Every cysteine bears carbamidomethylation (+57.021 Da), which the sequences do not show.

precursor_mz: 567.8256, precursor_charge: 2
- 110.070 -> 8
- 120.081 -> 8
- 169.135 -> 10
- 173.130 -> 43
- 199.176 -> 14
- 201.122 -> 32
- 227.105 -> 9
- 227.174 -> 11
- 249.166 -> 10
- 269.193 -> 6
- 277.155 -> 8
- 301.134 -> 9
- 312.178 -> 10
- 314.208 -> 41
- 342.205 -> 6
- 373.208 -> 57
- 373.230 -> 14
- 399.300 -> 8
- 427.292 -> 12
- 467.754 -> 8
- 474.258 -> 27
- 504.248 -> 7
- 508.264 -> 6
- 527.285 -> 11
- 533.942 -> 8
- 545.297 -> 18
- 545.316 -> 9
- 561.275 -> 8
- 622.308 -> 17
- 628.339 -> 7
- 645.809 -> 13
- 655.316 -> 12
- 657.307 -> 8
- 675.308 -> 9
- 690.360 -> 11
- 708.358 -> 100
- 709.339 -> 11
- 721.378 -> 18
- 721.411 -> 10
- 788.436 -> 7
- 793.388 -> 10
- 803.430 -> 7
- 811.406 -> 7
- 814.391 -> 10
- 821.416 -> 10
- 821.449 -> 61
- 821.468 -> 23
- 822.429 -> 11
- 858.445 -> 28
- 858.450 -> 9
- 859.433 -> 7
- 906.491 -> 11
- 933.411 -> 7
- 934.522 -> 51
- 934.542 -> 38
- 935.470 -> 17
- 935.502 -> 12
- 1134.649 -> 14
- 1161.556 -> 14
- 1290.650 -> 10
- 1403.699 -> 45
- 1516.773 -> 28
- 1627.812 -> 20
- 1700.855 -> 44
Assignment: SLLIYATPEK - 99%
PTMs: none | Calculated mass: 1133.6332 Da | Share of listed intensity explained: 45% | Cleavages seen: 6 of 9 | Neutral mass: 1133.637 Da | Stretches of unproven order: S1-L2, P8-K10
Peaks accounted for: 373.208 y3 | 474.258 y4 | 545.297 y5 | 708.358 y6 | 821.449 y7 | 934.522 y8 | 201.122 b2 | 314.208 b3 | 427.292 b4 | 527.285 y5-H2O | 803.430 y7-H2O | 173.130 a2 | 399.300 a4 | 1134.649 precursor | 227.105 int(PE) | 227.174 int(LL) | 277.155 int(IY)

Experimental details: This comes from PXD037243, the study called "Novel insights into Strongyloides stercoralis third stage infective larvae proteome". Sampled organism(s): Strongyloides stercoralis. Conditions of this sample: material: infective third-stage larvae (iL3); time: 3 days agar plate culture; extract: RapiGest SF in TEAB lysate, tryptic digest. Enzymatic digestion was performed using trypsin. Instrument: TripleTOF 5600.